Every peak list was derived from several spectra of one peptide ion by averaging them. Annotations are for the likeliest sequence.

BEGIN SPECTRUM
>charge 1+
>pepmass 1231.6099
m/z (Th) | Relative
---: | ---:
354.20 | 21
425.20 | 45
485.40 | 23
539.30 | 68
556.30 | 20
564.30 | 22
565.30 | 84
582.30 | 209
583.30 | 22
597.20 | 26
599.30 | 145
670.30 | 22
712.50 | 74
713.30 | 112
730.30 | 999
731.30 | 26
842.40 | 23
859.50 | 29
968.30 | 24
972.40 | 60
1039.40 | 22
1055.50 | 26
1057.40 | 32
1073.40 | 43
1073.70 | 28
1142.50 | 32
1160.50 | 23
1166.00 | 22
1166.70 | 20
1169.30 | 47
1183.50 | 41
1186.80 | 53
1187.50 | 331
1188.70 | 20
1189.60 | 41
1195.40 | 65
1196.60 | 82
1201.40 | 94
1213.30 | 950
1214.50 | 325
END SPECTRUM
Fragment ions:
* 599.30 = y5
* 972.40 = y8 +IEM
* 1160.50 = y10 +ST
* 582.30 = y5-NH3
* 1039.40 = b10-H2O
* 713.30 = y6-NH3 or b7-NH3
* 730.30 = y6 or b7
* 583.30 = y5-NH3 M+1
Peptide: ASTIEMPQQAR
Conf.: 99%
Next best: none found
PTMs: none; Molecular formula: C50H86N16O18S; Bond coverage: 3 of 10; Species: Rattus norvegicus; Residues whose order the peaks leave open: S2-T3, I4-M6, P7-R11

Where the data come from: The specimen is from Rattus norvegicus. Fragmentation method: CID. The fragment scans are low resolution (about ±0.5 m/z).